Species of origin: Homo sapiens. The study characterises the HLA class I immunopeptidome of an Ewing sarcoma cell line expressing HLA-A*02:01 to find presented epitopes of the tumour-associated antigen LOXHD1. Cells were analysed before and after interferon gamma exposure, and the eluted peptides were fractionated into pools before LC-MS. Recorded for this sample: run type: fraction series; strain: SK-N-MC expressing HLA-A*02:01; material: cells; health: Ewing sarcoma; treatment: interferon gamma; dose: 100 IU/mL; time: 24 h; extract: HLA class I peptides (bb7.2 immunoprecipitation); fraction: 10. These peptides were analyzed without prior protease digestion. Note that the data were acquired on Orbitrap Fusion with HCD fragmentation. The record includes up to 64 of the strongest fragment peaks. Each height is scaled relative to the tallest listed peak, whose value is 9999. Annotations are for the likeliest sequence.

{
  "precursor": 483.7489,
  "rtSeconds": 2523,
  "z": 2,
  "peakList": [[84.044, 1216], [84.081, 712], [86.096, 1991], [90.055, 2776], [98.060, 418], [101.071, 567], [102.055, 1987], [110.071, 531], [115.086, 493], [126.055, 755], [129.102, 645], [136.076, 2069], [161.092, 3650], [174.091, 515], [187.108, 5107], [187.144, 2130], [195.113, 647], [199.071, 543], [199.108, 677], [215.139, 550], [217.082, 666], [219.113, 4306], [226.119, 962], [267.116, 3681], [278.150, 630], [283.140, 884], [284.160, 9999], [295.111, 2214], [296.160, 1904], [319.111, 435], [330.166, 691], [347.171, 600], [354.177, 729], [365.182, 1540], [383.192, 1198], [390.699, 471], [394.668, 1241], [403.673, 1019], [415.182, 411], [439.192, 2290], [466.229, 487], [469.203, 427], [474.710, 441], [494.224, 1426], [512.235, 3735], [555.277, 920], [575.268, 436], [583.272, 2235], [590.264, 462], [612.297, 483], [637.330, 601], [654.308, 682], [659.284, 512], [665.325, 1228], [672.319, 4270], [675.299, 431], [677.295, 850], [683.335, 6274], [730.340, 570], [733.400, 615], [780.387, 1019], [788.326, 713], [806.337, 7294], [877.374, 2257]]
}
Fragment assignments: 90.055 is y1 +A | 187.108 is y2 +P | 284.160 is y3 +P | 637.330 is y7 | 215.139 is b2 +TL | 330.166 is b3 +D | 555.277 is b5 +PQ | 612.297 is b6 +G | 683.335 is b7 +A | 780.387 is b8 +P | 665.325 is b7-H2O | 187.144 is a2 | 226.119 is internal GAP | 283.140 is internal PQG | 354.177 is internal PQGA | 84.044 is Q-NH3 immonium | 86.096 is L/I immonium | 101.071 is Q immonium
Sequences that fit: {"TLDPQGAPPA": "confident"}
Calculated mass: 965.4818 Da | Error: +1.5 ppm | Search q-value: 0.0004
Probably co-isolated: YMPPTSEAA/2 at m/z 483.72, with 161.092 is y2 | 295.111 is b2 | 575.268 is y6 | 590.264 is b5 | 672.319 is y7 | 677.295 is b6 | 806.337 is b7 | 877.374 is b8